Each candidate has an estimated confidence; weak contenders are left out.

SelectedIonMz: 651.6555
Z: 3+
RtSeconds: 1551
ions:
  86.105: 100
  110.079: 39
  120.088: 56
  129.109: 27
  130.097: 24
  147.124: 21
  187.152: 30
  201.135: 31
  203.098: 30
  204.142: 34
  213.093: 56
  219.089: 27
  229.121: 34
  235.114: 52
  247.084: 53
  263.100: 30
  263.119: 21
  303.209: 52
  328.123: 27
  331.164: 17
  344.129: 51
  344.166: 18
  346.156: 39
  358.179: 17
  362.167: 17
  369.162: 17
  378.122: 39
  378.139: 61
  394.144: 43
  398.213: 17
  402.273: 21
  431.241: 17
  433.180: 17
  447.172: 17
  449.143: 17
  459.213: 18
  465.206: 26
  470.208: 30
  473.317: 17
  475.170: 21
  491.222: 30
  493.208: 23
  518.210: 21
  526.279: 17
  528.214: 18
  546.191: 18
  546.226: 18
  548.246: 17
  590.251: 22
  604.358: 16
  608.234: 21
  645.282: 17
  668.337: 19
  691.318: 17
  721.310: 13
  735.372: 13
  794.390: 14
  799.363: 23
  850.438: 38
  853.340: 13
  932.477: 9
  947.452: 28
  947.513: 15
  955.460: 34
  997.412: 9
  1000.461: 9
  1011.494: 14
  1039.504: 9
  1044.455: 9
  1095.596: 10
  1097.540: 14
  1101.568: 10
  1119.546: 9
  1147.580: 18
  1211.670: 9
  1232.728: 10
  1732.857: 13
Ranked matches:
- IDFDMVIATPDMMAVVGK: good, 90%
Modified residues: none
Molecular formula: C86H141N19O26S3
Theoretical neutral mass: 1951.9457 Da
Precursor error: -0.5 ppm
Cleavages seen: 10 of 17
Protein match: Large ribosomal subunit protein uL1 (rplA, P56029)
Position in protein: 110-127
Species: Helicobacter pylori
Observed mass: 1951.945 Da
Assigned peaks: 303.209 [y3]; 850.438 [y8]; 229.121 [b2]; 491.222 [b4]; 947.452 [y9]; 402.273 [y4]; 473.317 [y5]; 358.179 [b3-H2O]; 604.358 [y6]; 721.310 [b6]; 1101.568 [y11-H2O]; 1119.546 [y11]

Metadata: Conditions of this sample: organism: Helicobacter pylori. The protease here was trypsin.